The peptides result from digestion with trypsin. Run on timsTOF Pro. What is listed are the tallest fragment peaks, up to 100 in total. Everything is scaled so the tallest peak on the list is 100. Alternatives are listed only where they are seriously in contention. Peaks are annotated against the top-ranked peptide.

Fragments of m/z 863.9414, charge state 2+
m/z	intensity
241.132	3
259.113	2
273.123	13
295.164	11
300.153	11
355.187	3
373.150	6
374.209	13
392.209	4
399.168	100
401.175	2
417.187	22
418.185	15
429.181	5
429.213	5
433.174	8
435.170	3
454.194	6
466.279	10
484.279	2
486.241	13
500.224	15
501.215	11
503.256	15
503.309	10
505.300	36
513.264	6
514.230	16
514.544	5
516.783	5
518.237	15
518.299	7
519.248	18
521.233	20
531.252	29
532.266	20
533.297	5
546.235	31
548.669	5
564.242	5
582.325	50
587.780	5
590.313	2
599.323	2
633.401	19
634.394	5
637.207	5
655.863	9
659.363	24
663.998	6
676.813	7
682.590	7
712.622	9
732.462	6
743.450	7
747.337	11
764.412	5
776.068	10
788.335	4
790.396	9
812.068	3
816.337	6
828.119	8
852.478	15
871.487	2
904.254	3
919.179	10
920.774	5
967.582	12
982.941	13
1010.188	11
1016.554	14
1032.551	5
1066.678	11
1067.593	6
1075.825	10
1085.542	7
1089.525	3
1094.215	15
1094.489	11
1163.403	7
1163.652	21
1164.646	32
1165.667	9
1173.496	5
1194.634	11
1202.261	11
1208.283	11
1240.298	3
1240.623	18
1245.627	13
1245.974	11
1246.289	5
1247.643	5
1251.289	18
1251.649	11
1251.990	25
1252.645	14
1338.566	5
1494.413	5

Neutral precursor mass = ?
First m/z − 1.00728, then × 2: 1725.868 Da.

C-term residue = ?
Leucine or isoleucine (L/I).

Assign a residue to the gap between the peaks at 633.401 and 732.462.
The separation is 99.061, consistent with valine (V) at residue mass 99.068.

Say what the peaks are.
m/z 295.164: y2
m/z 505.300: y4
m/z 633.401: y5
m/z 732.462: y6
m/z 1163.652: y10
m/z 582.325: y10 2+
m/z 655.863: y11 2+
m/z 564.242: b5
m/z 1094.489: b10
m/z 399.168: b4-H2O
m/z 546.235: b5-H2O
m/z 374.209: internal PLY
m/z 531.252: internal PGNYV

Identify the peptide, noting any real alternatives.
{"[-17.0265]-QFGTFPGNYVKPLYL": "high, 99%"}

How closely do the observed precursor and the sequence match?
Computed m/z 863.9456, giving -4.9 ppm error.

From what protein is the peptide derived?
Sorbin and SH3 domain containing 1 (SORBS1, A0AC11C9N1), residues 1341 to 1355; the same sequence is also encoded elsewhere (other genes: 1).